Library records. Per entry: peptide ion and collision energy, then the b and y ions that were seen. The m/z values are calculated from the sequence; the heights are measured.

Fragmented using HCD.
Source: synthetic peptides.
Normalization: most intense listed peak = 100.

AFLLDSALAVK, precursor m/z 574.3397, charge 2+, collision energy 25
m/z:147.1128 | I:7 | label:y1
m/z:219.1128 | I:97 | label:b2
m/z:246.1812 | I:5 | label:y2
m/z:317.2183 | I:7 | label:y3
m/z:332.1969 | I:63 | label:b3
m/z:408.7449 | I:1 | label:y8^2
m/z:430.3024 | I:4 | label:y4
m/z:445.2809 | I:7 | label:b4
m/z:465.2870 | I:21 | label:y9^2
m/z:501.3395 | I:5 | label:y5
m/z:538.8212 | I:5 | label:y10^2
m/z:560.3079 | I:3 | label:b5
m/z:588.3715 | I:17 | label:y6
m/z:703.3985 | I:90 | label:y7
m/z:718.3770 | I:2 | label:b7
m/z:816.4825 | I:100 | label:y8
m/z:902.4982 | I:1 | label:b9
m/z:929.5666 | I:73 | label:y9

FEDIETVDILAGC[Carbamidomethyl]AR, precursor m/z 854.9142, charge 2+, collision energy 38
m/z:175.1190 | I:52 | label:y1
m/z:246.1561 | I:11 | label:y2
m/z:277.1183 | I:57 | label:b2
m/z:392.1452 | I:100 | label:b3
m/z:463.2082 | I:19 | label:y4
m/z:534.2453 | I:37 | label:y5
m/z:647.3293 | I:38 | label:y6
m/z:760.4134 | I:67 | label:y7
m/z:875.4404 | I:61 | label:y8
m/z:974.5088 | I:40 | label:y9
m/z:1075.5564 | I:60 | label:y10
m/z:1204.5990 | I:45 | label:y11
m/z:1317.6831 | I:11 | label:y12
m/z:1432.7101 | I:14 | label:y13

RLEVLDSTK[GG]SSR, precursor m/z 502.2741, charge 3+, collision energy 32
m/z:175.1190 | I:9 | label:y1
m/z:262.1510 | I:11 | label:y2
m/z:270.1924 | I:3 | label:b2
m/z:296.1641 | I:9 | label:y4^2
m/z:306.1974 | I:2 | label:b5^2
m/z:346.6879 | I:14 | label:y5^2
m/z:349.1830 | I:63 | label:y3
m/z:390.2039 | I:10 | label:y6^2
m/z:399.2350 | I:38 | label:b3
m/z:447.7174 | I:3 | label:y7^2
m/z:498.3035 | I:100 | label:b4
m/z:591.3209 | I:53 | label:y4
m/z:611.3875 | I:39 | label:b5
m/z:622.3357 | I:2 | label:b10^2
m/z:692.3686 | I:24 | label:y5
m/z:726.4145 | I:77 | label:b6
m/z:779.4006 | I:32 | label:y6
m/z:813.4465 | I:16 | label:b7
m/z:894.4276 | I:41 | label:y7
m/z:914.4942 | I:10 | label:b8
m/z:1007.5116 | I:4 | label:y8

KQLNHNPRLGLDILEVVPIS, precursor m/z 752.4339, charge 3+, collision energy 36
m/z:106.0499 | I:3 | label:y1
m/z:110.0706 | I:5 | label:immonium H
m/z:219.1339 | I:11 | label:y2
m/z:257.1608 | I:1 | label:b2
m/z:316.1867 | I:100 | label:y3
m/z:370.2449 | I:3 | label:b3
m/z:415.2551 | I:5 | label:y4
m/z:484.2878 | I:1 | label:b4
m/z:621.3467 | I:5 | label:b5
m/z:636.3702 | I:1 | label:b11^2
m/z:693.8837 | I:33 | label:b12^2
m/z:735.3896 | I:6 | label:b6
m/z:750.4257 | I:28 | label:b13^2
m/z:806.9677 | I:26 | label:b14^2
m/z:871.4890 | I:88 | label:b15^2
m/z:921.0233 | I:52 | label:b16^2
m/z:970.5574 | I:27 | label:b17^2

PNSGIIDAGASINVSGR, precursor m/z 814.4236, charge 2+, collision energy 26
m/z:212.1030 | I:25 | label:b2
m/z:299.1350 | I:12 | label:b3
m/z:319.1725 | I:12 | label:y3
m/z:356.1565 | I:25 | label:b4
m/z:469.2405 | I:50 | label:b5
m/z:532.2838 | I:12 | label:y5
m/z:582.3246 | I:38 | label:b6
m/z:697.3515 | I:25 | label:b7
m/z:732.3999 | I:25 | label:y7
m/z:803.4370 | I:12 | label:y8
m/z:860.4584 | I:62 | label:y9
m/z:931.4955 | I:62 | label:y10
m/z:1046.5225 | I:88 | label:y11
m/z:1159.6066 | I:100 | label:y12
m/z:1416.7441 | I:25 | label:y15

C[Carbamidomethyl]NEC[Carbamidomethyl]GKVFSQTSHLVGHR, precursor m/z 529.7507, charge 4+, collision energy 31
m/z:175.1190 | I:20 | label:y1
m/z:275.0808 | I:16 | label:b2
m/z:291.1795 | I:2 | label:y5^2
m/z:312.1779 | I:2 | label:y2
m/z:359.7090 | I:14 | label:y6^2
m/z:369.1993 | I:32 | label:y3
m/z:375.1389 | I:2 | label:b6^2
m/z:403.2250 | I:7 | label:y7^2
m/z:404.1234 | I:16 | label:b3
m/z:423.5547 | I:8 | label:y11^3
m/z:424.6731 | I:6 | label:b7^2
m/z:453.7488 | I:17 | label:y8^2
m/z:456.5775 | I:2 | label:y12^3
m/z:468.2677 | I:50 | label:y4
m/z:499.2758 | I:2 | label:y13^3
m/z:512.5504 | I:7 | label:b13^3
m/z:517.7781 | I:13 | label:y9^2
m/z:518.2830 | I:21 | label:y14^3
m/z:550.2451 | I:5 | label:b14^3
m/z:561.2941 | I:76 | label:y10^2
m/z:564.1541 | I:4 | label:b4
m/z:571.6265 | I:39 | label:y15^3
m/z:581.3518 | I:35 | label:y5
m/z:614.6407 | I:53 | label:y16^3
m/z:621.1755 | I:4 | label:b5
m/z:634.8284 | I:100 | label:y11^2
m/z:652.6550 | I:37 | label:y17^3
m/z:684.3625 | I:42 | label:y12^2
m/z:718.4107 | I:14 | label:y6
m/z:748.4100 | I:2 | label:y13^2
m/z:749.2705 | I:7 | label:b6
m/z:768.3219 | I:2 | label:b13^2
m/z:776.9208 | I:9 | label:y14^2
m/z:805.4427 | I:10 | label:y7
m/z:848.3389 | I:7 | label:b7
m/z:856.9361 | I:5 | label:y15^2
m/z:906.4904 | I:9 | label:y8

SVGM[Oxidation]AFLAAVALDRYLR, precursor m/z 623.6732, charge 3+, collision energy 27
m/z:187.1077 | I:17 | label:b2
m/z:244.1292 | I:6 | label:b3
m/z:304.1874 | I:1 | label:y4^2
m/z:391.1646 | I:3 | label:b4
m/z:462.2017 | I:1 | label:b5
m/z:538.8142 | I:3 | label:y9^2
m/z:574.3328 | I:11 | label:y10^2
m/z:607.3674 | I:3 | label:y4
m/z:630.8748 | I:15 | label:y11^2
m/z:704.4090 | I:25 | label:y12^2
m/z:739.9276 | I:46 | label:y13^2
m/z:813.4453 | I:8 | label:y14^2
m/z:841.9560 | I:100 | label:y15^2

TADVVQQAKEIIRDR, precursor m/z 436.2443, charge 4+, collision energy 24
m/z:173.0921 | I:16 | label:b2
m/z:175.1190 | I:2 | label:y1
m/z:288.1190 | I:4 | label:b3
m/z:336.7112 | I:1 | label:y5^2
m/z:419.5739 | I:5 | label:y10^3
m/z:452.5966 | I:24 | label:y11^3
m/z:465.2800 | I:1 | label:y7^2
m/z:485.6194 | I:18 | label:y12^3
m/z:500.7986 | I:4 | label:y8^2
m/z:523.9617 | I:100 | label:y13^3
m/z:547.6408 | I:28 | label:y14^3
m/z:564.8278 | I:11 | label:y9^2
m/z:628.8571 | I:21 | label:y10^2
m/z:678.3913 | I:21 | label:y11^2
m/z:727.9255 | I:1 | label:y12^2

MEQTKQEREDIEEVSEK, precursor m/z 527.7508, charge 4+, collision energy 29
m/z:147.1128 | I:20 | label:y1
m/z:261.0904 | I:13 | label:b2
m/z:276.1554 | I:3 | label:y2
m/z:363.1874 | I:58 | label:y3
m/z:389.1489 | I:3 | label:b3
m/z:425.8593 | I:35 | label:b10^3
m/z:462.2558 | I:43 | label:y4
m/z:497.5705 | I:4 | label:y12^3
m/z:506.5682 | I:11 | label:b12^3
m/z:516.2505 | I:19 | label:b8^2
m/z:591.2985 | I:48 | label:y5
m/z:616.6376 | I:13 | label:y15^3
m/z:617.3015 | I:5 | label:y10^2
m/z:638.2853 | I:71 | label:b10^2
m/z:659.6517 | I:100 | label:y16^3
m/z:681.8228 | I:5 | label:y11^2
m/z:694.8274 | I:58 | label:b11^2
m/z:720.3410 | I:26 | label:y6
m/z:745.8521 | I:10 | label:y12^2
m/z:746.3502 | I:9 | label:b6
m/z:759.3486 | I:44 | label:b12^2
m/z:823.8699 | I:35 | label:b13^2
m/z:860.4234 | I:6 | label:y14^2

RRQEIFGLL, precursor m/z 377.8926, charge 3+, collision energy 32
m/z:132.1019 | I:38 | label:y1
m/z:221.1377 | I:3 | label:b3^2
m/z:245.1860 | I:1 | label:y2
m/z:285.6590 | I:55 | label:b4^2
m/z:313.2095 | I:1 | label:b2
m/z:342.2010 | I:12 | label:b5^2
m/z:415.7352 | I:25 | label:b6^2
m/z:441.2681 | I:1 | label:b3
m/z:444.2459 | I:100 | label:b7^2
m/z:500.7880 | I:7 | label:b8^2
m/z:570.3107 | I:2 | label:b4
m/z:683.3947 | I:2 | label:b5
m/z:887.4846 | I:13 | label:b7